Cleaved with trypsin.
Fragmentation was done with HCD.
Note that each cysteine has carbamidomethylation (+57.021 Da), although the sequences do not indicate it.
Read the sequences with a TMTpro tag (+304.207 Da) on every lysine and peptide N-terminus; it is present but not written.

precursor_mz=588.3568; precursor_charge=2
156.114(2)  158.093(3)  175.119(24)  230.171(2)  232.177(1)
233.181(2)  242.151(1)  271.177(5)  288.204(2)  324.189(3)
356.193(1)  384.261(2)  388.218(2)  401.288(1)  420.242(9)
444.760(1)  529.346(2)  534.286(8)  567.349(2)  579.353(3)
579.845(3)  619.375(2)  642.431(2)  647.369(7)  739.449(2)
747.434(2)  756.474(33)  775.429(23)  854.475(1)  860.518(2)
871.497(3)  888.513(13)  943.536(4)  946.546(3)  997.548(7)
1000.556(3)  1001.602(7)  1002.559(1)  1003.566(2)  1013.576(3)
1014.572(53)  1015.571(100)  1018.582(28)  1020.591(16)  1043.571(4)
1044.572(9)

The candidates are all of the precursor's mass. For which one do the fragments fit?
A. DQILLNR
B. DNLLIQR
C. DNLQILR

Option C.

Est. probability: 99%
Assigned peaks: 175.119 is y1, 288.204 is y2, 401.288 is y3, 529.346 is y4, 642.431 is y5, 756.474 is y6, 420.242 is b1, 534.286 is b2, 647.369 is b3, 775.429 is b4, 888.513 is b5, 1001.602 is b6, 158.093 is y1-NH3, 271.177 is y2-NH3, 384.261 is y3-NH3, 739.449 is y6-NH3, 619.375 is a3, 747.434 is a4, 860.518 is a5, 579.353 is precursor-H2O^2+, 579.845 is precursor-NH3^2+, 356.193 is internal-NLQ